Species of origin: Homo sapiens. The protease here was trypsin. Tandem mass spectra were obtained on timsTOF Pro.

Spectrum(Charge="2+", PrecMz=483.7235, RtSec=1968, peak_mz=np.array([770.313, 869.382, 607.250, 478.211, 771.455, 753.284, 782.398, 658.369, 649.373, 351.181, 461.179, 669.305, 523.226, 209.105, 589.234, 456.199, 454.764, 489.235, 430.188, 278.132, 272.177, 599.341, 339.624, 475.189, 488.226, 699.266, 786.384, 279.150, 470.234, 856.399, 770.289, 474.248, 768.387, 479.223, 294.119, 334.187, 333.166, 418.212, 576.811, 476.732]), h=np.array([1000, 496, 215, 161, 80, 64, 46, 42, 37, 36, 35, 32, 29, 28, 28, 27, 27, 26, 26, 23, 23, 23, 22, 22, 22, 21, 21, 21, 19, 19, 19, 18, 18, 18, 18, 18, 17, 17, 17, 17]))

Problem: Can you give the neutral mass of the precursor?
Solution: Take the m/z, subtract 1.00728, multiply what remains by 2, and you get 965.432 Da.

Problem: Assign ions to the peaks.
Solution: y3 +C(+71.04)ER at 478.211 | y4 +E at 607.250 | y5 +Y at 770.313 | y6 +V at 869.382 | b4 at 489.235 | y3-NH3 at 461.179 | y4-H2O at 589.234 | y5-NH3 at 753.284

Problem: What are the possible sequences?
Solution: PVYEC(+71.04)ER
Chance of being right: 0.99

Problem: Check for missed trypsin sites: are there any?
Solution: No, none.

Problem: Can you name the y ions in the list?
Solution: y3, y4, y5 and y6.

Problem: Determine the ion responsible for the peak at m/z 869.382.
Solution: m/z 869.382: y6, the last 6 residues (VYECER), charge 1+.